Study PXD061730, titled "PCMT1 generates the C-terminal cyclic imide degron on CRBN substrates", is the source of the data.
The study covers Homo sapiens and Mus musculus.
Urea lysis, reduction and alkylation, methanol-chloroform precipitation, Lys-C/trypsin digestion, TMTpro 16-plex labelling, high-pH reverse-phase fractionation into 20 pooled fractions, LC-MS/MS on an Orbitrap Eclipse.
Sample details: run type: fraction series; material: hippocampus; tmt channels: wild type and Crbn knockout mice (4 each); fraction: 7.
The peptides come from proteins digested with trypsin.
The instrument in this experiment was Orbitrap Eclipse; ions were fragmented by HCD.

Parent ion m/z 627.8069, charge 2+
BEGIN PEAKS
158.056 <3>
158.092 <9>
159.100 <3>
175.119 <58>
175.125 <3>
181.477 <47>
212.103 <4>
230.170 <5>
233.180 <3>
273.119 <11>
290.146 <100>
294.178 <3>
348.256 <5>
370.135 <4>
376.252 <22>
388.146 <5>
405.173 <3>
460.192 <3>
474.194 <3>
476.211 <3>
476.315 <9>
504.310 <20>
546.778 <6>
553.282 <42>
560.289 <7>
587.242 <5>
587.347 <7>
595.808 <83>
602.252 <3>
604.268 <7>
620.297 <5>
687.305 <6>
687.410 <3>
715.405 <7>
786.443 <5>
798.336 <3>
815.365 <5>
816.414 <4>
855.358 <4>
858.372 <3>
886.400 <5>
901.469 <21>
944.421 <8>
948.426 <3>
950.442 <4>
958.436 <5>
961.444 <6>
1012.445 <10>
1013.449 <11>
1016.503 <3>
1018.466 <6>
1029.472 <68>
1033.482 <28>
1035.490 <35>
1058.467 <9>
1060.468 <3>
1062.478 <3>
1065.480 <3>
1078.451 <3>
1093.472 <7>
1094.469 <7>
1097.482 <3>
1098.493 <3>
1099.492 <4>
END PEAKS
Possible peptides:
* [+304.2071]-AQM[+15.9949]QADDR: very strong, 99%
Modifications: a TMTpro tag on the N-terminus and oxidation on M3; Molecular formula: C43[13C]7H84N14[15N]2O19S; Calculated mass: 1253.5995 Da; Matched intensity: 50%; Cleavages seen: 7 of 7; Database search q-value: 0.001; Order not shown by the fragments: none
Marked peaks:
y(2) 290.15
prec-CH4SO^2 595.81
y(1) 175.12
b(1) 376.25
b(6)-CH4SO 901.47
b(2) 504.31
y(2)-NH3 273.12
a(2) 476.32
y(1)-NH3 158.09
b(4)-CH4SO 715.41
b(3)-CH4SO 587.35
y(5) 604.27
y(6)-CH4SO 687.31
b(5)-CH4SO 786.44
a(1) 348.26
y(3)-NH3 388.15
y(7)-CH4SO 815.37
y(5)-NH3 587.24
y(4) 476.21
b(7)-H2O 1062.48
b(7)-CH4SO 1016.50
y(3) 405.17